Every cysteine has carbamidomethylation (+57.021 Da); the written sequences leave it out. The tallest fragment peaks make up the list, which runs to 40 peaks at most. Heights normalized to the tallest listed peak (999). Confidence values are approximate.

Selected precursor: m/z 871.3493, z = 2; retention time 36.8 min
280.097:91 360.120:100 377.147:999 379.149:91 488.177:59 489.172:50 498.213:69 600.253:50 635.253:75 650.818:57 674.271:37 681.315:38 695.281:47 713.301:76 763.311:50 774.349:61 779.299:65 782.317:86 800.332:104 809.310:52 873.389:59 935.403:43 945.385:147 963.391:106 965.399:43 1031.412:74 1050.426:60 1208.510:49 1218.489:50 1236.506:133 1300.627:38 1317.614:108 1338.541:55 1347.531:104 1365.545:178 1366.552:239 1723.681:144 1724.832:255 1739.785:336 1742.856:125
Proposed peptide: HMTQTNSYSWEPNM[+15.9949]
Match confidence: 99%
Mods: oxidation on M14
Formula: C73H104N20O26S2
Theoretical neutral mass: 1740.6872 Da
Explained intensity: 61%
Bond coverage: 8 of 13
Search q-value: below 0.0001
Precursor neutral mass: 1740.684 Da
Assigned peaks: 280.097 = y2, 377.147 = y3, 779.299 = y6, 498.213 = b4, 713.301 = b6, 800.332 = b7, 963.391 = b8, 1050.426 = b9, 1236.506 = b10, 1365.545 = b11, 360.120 = y3-NH3, 488.177 = y4-H2O, 965.399 = y8-CH4SO, 782.317 = b7-H2O, 945.385 = b8-H2O, 1218.489 = b10-H2O, 1347.531 = b11-H2O, 935.403 = a8, 1208.510 = a10, 1366.552 = b11 13C

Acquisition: Proteins were cut into peptides with trypsin. Spectra were acquired on timsTOF Pro.